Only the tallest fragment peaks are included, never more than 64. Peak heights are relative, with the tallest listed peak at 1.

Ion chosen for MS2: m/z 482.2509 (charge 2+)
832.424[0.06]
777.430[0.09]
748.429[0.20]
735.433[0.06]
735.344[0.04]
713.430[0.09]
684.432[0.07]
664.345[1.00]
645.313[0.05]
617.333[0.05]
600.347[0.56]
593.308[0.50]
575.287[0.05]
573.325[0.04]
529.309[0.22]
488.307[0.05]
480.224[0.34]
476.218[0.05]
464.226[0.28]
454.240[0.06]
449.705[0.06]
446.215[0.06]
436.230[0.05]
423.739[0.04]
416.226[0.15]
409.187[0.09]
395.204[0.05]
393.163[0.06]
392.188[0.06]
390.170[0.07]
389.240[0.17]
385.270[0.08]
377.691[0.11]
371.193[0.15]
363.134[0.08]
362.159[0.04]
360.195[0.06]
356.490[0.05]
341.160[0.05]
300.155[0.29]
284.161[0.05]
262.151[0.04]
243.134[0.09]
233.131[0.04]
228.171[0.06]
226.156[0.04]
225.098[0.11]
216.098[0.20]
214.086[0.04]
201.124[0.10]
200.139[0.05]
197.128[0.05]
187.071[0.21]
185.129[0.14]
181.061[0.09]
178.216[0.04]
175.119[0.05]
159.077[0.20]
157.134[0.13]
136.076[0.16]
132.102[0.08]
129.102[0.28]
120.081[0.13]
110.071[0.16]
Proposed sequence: DAIALAM[+15.9949]SR
Certainty: almost certain, 99%
Mass error: +1.8 ppm | Share of listed intensity explained: 49% | From protein: Proteasome subunit beta type-9 (PSMB9, P28065) | Position in protein: 177-185 | Taxon: Homo sapiens | Order taken from the database: D1-A2
Annotated peaks: 664.35: y6, 600.35: y6-CH4SO, 593.31: y5, 480.22: y4, 300.16: b3, 529.31: y5-CH4SO, 187.07: b2, 159.08: a2, 371.19: b4, 416.23: y8-NH3^2, 777.43: y7, 409.19: y3, 713.43: y7-CH4SO, 175.12: y1, 262.15: y2

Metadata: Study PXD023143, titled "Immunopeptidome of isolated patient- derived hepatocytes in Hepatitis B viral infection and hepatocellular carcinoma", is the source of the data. The biological source of the sample is Homo sapiens. Sample conditions: extract: HLA-I bound peptides (immunoprecipitation). The peptides under study were measured in the absence of a protease digestion step. Acquisition: HCD on Orbitrap Fusion Lumos.